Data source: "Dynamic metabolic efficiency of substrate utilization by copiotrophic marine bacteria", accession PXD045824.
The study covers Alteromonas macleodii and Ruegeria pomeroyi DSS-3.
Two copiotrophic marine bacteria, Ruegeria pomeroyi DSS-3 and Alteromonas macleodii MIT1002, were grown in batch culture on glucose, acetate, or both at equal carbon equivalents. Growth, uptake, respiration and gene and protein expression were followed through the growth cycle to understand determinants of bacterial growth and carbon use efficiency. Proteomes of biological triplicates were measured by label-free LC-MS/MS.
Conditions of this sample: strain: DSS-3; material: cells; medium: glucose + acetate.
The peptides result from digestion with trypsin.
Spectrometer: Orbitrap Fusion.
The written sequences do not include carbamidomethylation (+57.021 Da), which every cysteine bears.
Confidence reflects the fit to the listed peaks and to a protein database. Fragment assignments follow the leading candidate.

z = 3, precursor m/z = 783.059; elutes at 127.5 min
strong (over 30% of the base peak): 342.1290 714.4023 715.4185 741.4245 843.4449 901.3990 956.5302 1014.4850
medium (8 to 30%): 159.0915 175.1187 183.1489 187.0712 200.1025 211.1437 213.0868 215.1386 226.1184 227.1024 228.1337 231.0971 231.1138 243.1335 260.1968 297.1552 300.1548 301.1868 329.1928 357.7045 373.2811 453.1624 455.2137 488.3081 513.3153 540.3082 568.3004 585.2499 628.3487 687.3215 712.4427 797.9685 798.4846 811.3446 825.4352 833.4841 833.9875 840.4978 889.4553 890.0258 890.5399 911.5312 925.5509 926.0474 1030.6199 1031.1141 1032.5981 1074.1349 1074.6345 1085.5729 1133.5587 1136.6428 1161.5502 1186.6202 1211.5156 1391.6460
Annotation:
y2	260.1968
y3	373.2811
y4	488.3081
y6	714.4023
y6++	357.7045
y7	843.4449
y8	956.5302
y9	1085.5729
y10	1186.6202
b9	901.3990
b10	1014.4850
b11	1161.5502
b13	1391.6460
y7-H2O	825.4352
b13-H2O++	687.3215
a11	1133.5587
internal-GEL	300.1548
internal-PED	342.1290
internal-PEDL	455.2137
internal-PEDLL	568.3004
Putative peptide: ASDERGVGELFTELEPEDLLK
ID confidence: firm, 98%
Bond coverage: 10 of 20 | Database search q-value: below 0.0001 | Source protein: ATP-dependent Clp protease ATP-binding subunit ClpX (clpX, Q5LUP9) | Organism: Ruegeria pomeroyi